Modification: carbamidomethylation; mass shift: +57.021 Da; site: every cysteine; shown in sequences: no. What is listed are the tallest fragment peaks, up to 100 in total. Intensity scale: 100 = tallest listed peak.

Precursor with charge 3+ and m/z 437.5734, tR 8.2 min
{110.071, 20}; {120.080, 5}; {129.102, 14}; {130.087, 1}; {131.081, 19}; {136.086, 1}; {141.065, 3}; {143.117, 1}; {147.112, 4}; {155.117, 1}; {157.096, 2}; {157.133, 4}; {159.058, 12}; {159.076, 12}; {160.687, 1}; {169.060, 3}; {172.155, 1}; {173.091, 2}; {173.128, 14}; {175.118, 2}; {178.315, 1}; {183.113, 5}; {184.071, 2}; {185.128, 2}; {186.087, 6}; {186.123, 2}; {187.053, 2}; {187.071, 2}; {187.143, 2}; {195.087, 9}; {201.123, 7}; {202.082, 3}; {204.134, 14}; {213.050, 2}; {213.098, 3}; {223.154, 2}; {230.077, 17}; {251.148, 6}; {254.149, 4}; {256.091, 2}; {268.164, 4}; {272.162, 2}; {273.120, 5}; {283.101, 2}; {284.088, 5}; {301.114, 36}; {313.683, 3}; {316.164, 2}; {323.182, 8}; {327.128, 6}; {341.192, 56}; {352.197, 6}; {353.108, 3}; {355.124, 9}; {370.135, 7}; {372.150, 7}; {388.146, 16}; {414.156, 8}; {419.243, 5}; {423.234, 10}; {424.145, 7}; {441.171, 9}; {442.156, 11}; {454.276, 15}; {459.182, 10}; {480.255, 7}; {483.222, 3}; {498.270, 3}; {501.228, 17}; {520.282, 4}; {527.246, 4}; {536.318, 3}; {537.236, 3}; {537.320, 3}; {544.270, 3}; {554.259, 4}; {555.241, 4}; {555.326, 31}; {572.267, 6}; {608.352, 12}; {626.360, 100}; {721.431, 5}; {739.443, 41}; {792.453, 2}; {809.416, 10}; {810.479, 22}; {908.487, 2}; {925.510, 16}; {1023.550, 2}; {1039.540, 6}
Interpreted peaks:
147.112 y1
204.134 y2
341.192 y3
454.276 y4
555.326 y5
626.360 y6
313.683 y6²⁺
739.443 y7
810.479 y8
925.510 y9
1039.540 y10
520.282 y10²⁺
201.123 b2
272.162 b3
501.228 b5
572.267 b6
129.102 y1-H2O
130.087 y1-NH3
186.123 y2-H2O
323.182 y3-H2O
537.320 y5-H2O
608.352 y6-H2O
721.431 y7-H2O
908.487 y9-NH3
183.113 b2-H2O
254.149 b3-H2O
483.222 b5-H2O
554.259 b6-H2O
555.241 b6-NH3
173.128 a2
544.270 a6
131.081 int(SA-CO)
141.065 int(SA-H2O)
157.133 int(AI-CO)
159.076 int(SA)
173.091 int(AT)
185.128 int(AI)
186.087 int(AN)
187.071 int(DA)
195.087 int(HG)
202.082 int(ND-CO)
223.154 int(LH-CO)
230.077 int(ND)
251.148 int(LH)
273.120 int(SAN)
301.114 int(AND)
352.197 int(TLH)
372.150 int(ANDA)
388.146 int(SAND)
423.234 int(ATLH)
110.071 imm. H
Putative peptide: ISANDAIATLHGK
Assignment confidence: almost certain
Lower-ranked matches: none found
Formula: C56H95N17O19 | Monoisotopic mass: 1309.6990 Da | Precursor mass error: -0.5 ppm | Intensity explained: 79% | Cleavages seen: 11 of 12

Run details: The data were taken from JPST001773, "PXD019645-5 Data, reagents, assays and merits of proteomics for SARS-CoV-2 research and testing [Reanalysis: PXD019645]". Digestion enzyme: trypsin. Mass spectrometer: Orbitrap Fusion Lumos.